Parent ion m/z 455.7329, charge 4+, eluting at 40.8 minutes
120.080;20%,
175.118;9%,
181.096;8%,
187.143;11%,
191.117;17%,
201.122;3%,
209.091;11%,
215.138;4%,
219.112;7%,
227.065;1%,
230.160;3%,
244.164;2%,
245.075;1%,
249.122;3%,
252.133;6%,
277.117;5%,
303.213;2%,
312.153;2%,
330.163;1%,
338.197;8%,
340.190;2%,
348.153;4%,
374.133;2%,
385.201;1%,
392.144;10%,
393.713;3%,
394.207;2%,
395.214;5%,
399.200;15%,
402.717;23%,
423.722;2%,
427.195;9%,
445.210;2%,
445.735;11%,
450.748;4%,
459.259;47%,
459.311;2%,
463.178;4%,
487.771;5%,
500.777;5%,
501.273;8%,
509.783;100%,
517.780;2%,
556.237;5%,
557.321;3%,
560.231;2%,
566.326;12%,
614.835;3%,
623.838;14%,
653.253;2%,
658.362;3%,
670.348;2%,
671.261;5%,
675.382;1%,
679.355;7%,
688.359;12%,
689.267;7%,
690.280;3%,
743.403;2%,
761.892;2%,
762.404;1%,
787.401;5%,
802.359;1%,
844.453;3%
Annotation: y8++ at 509.78, y7++ at 459.26, y6++ at 402.72, imm. F at 120.08, internal-AF-CO at 191.12, y10++ at 623.84, y9++ at 566.33, y11++ at 688.36, b2-H2O at 209.09, internal-IT-CO at 187.14, internal-FED at 392.14, b4-H2O at 427.20, y1 at 175.12, y5++ at 338.20, y8-NH3++ at 501.27, internal-AF at 219.11, y11-H2O++ at 679.36, internal-FE at 277.12, b6-H2O at 671.26, y6-NH3 at 787.40, b5-H2O at 556.24, y8-H2O++ at 500.78, internal-AFE at 348.15, internal-AFED at 463.18, internal-IT at 215.14, y7-NH3++ at 450.75, y10-H2O++ at 614.84, y5-NH3 at 658.36, y3++ at 230.16, internal-FE-CO at 249.12, y9-H2O++ at 557.32, y6-H2O++ at 393.71, y3 at 459.31, internal-PAFED at 560.23, y6-NH3++ at 394.21, y12++ at 761.89, y8+++ at 340.19, internal-DIT-H2O at 312.15, b4 at 445.21, y2 at 303.21, internal-FED-H2O at 374.13, internal-DIT at 330.16, internal-ED-H2O at 227.07, internal-ED at 245.08, b7 at 802.36, y5 at 675.38
Candidate sequences: {"EPAFEDITLESERKR": 0.99}
Molecular formula: C78H126N22O28; Error: -4.8 ppm; Cleavages seen: 11 of 14; Taxon: Homo sapiens; Observed mass: 1818.902 Da; Residues the ladder does not order: E1-A3, S11-E12

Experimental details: The sample comes from Homo sapiens. For digestion, trypsin was used. Fragmentation | HCD.